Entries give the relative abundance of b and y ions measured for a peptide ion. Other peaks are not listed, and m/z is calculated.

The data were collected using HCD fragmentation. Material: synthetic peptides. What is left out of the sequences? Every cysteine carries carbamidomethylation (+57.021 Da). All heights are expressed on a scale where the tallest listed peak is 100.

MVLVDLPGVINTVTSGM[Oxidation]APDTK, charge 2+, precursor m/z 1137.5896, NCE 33
147.113,12 y1
231.116,100 b2
248.160,18 y2
344.200,68 b3
443.269,10 b4
460.240,37 y4
531.277,10 y5
558.296,29 b5
735.334,9 y7
802.403,20 y16++
822.366,24 y8
923.414,38 y9
1022.482,17 y10
1237.573,26 y12
1350.657,27 y13
1603.800,92 y16

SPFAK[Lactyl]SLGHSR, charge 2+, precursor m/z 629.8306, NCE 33
175.119,34 y1
185.092,40 b2
262.151,15 y2
332.160,45 b3
402.219,8 b7++
403.198,28 b4
428.735,12 y7++
456.231,38 y4
464.254,11 y8++
537.788,24 y9++
542.775,28 b10++
569.315,18 y5
586.315,44 y10++
603.314,10 b5
656.347,100 y6
856.464,65 y7
927.501,99 y8
1074.569,48 y9
1084.542,20 b10

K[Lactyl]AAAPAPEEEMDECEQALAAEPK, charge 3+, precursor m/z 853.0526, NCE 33
147.113,13 y1
244.166,100 y2
272.160,15 b2
340.192,3 b7++
343.198,57 b3
373.208,12 y3
404.714,4 b8++
414.235,45 b4
444.245,22 y4
469.235,5 b9++
511.287,15 b5
515.282,39 y5
533.756,2 b10++
582.325,72 b6
628.366,21 y6
679.377,3 b7
699.404,26 y7
808.420,12 b8
827.462,17 y8
937.463,12 b9
956.505,15 y9
1066.505,15 b10
1197.546,5 b11
1312.573,7 b12
1441.615,7 b13

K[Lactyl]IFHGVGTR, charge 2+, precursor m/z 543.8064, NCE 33
175.119,14 y1
276.167,1 y2
313.672,28 y6++
314.207,18 b2
333.188,10 y3
387.206,21 y7++
432.257,6 y4
443.748,9 y8++
461.276,9 b3
489.278,61 y5
598.335,4 b4
626.337,46 y6
655.356,2 b5
754.425,5 b6
773.405,100 y7
886.489,13 y8

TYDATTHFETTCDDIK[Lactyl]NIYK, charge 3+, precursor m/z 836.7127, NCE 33
147.113,37 y1
265.118,53 b2
310.176,88 y2
380.145,49 b3
395.672,4 b7++
423.260,30 y3
451.182,6 b4
537.303,56 y4
737.419,100 y5
790.337,11 b7
850.503,43 y6
937.405,12 b8
965.530,47 y7
1066.448,27 b9
1080.557,51 y8
1167.495,15 b10
1268.543,6 b11

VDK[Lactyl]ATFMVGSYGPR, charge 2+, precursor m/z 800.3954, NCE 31
175.119,100 y1
368.193,5 y7++
415.219,74 b3
486.256,14 b4
492.257,5 y4
511.255,7 b9++
557.771,3 y10++
579.289,12 y5
587.304,28 b5
636.302,36 b11++
636.310,36 y6
713.340,7 b13++
735.378,27 y7
865.412,1 b7
866.419,39 y8
1013.487,30 y9
1114.535,57 y10
1185.572,64 y11
1385.688,3 y12